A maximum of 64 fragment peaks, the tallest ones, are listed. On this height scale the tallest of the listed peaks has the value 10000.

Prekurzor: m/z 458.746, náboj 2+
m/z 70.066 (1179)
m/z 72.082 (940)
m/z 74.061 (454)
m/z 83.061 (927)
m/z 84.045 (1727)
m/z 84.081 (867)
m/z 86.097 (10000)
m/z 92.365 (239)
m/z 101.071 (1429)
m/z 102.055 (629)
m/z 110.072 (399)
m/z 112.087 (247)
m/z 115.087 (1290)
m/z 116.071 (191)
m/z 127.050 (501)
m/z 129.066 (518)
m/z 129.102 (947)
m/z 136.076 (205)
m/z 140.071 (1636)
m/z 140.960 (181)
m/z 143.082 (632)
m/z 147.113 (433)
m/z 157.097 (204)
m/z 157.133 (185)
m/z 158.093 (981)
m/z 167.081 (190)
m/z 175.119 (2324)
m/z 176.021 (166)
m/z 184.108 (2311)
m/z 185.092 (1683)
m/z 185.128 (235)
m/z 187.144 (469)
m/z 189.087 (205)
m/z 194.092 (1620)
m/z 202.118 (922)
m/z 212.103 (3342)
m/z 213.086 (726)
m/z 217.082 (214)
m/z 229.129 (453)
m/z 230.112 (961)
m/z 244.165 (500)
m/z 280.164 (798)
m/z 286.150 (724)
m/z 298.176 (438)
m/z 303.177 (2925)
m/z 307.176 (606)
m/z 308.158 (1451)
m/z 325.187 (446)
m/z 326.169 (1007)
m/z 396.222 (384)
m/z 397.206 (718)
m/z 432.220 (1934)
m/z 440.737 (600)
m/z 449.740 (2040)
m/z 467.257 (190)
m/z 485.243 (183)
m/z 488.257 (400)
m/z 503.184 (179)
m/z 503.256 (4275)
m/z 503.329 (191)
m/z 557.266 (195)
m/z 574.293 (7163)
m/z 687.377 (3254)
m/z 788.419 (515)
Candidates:
1. QTIAAEGAR (very strong, 99%)
Modifications: none | Calculated monoisotopic mass: 915.4774 Da | Cleavages seen: 7 of 8 | From protein: Mitochondrial carnitine/acylcarnitine carrier-like protein (LOC100787304, C6TFK7) | Residues: 55-63 | Taxon: Glycine max | Observed mass: 915.477 Da | Order not shown by the fragments: G7-A8
Assigned peaks:
m/z 74.061: imm T
m/z 84.045: imm E-H2O
m/z 86.097: imm L/I
m/z 101.071: a1
m/z 102.055: imm E
m/z 112.087: imm R-NH3
m/z 115.087: internal AA-CO
m/z 129.066: internal GA
m/z 143.082: internal AA
m/z 157.133: internal IA-CO
m/z 158.093: y1-NH3
m/z 175.119: y1
m/z 185.128: internal IA
m/z 202.118: a2
m/z 212.103: b2-H2O
m/z 213.086: b2-NH3
m/z 229.129: y2-NH3
m/z 230.112: b2
m/z 286.150: y3-NH3
m/z 303.177: y3
m/z 325.187: b3-H2O
m/z 326.169: b3-NH3
m/z 396.222: b4-H2O
m/z 397.206: b4-NH3
m/z 432.220: y4
m/z 449.740: parent-H2O++
m/z 467.257: b5-H2O
m/z 485.243: y5-H2O
m/z 503.256: y5
m/z 557.266: y6-NH3
m/z 574.293: y6
m/z 687.377: y7
m/z 788.419: y8

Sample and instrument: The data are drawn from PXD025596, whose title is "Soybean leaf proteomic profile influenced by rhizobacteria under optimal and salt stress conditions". The sample was sourced from Glycine max. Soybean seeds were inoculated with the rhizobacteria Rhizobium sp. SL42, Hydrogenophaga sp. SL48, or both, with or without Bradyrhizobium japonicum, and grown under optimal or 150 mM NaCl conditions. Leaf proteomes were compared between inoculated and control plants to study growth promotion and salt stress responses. Recorded for this sample: material: leaf; setting: growth chamber, vermiculite; time: 28 days after planting. Peptides were produced with trypsin as the protease. Analysis was carried out on Q Exactive HF.